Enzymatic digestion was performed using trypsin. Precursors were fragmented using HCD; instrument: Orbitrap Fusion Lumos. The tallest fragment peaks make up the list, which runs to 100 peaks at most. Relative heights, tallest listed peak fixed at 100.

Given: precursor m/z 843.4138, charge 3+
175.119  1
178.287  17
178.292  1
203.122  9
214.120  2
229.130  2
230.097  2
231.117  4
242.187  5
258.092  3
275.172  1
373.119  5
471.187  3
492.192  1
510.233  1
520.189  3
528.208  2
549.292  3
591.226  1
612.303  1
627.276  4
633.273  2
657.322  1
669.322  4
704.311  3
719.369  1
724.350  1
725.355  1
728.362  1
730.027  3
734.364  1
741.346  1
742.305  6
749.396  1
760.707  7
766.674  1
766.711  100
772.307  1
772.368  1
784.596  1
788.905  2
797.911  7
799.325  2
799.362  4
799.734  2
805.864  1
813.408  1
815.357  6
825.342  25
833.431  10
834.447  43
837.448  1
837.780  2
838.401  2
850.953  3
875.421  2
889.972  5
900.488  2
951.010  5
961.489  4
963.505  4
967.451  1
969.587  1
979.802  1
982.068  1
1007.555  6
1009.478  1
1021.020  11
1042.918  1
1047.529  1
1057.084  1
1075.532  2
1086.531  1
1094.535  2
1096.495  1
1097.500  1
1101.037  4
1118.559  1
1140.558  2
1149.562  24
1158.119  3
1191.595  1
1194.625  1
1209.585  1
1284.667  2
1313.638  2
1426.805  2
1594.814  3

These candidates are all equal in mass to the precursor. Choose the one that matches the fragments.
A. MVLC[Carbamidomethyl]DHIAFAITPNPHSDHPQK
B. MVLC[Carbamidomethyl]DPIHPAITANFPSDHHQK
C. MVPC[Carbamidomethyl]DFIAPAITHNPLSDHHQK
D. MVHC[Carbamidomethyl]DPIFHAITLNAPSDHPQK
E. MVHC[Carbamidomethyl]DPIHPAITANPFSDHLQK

C. b and y ions matched: 3 for A, 4 for B, 15 for C, 4 for D and 4 for E.

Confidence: 99%
Matched peaks: y20^3 = 766.711 | y20^2 = 1149.562 | y18^2 = 1021.020 | y15^2 = 833.431 | a2 = 203.122 | y14^2 = 797.911 | int(PC[Carbamidomethyl]D) = 373.119 | y16^2 = 889.972 | y19^2 = 1101.037 | y17^2 = 963.505 | b2 = 231.117 | y8 = 961.489 | y4 = 549.292 | y14 = 1594.814 | int(PC[Carbamidomethyl]DFIA) = 704.311 | int(PC[Carbamidomethyl]DF) = 520.189 | int(PC[Carbamidomethyl]DFI) = 633.273 | y9 = 1075.532 | y20-18^2 = 1140.558 | y14-18^2 = 788.905 | y11 = 1313.638 | y21^3 = 799.734 | y19^3 = 734.364 | y2 = 275.172 | y11^2 = 657.322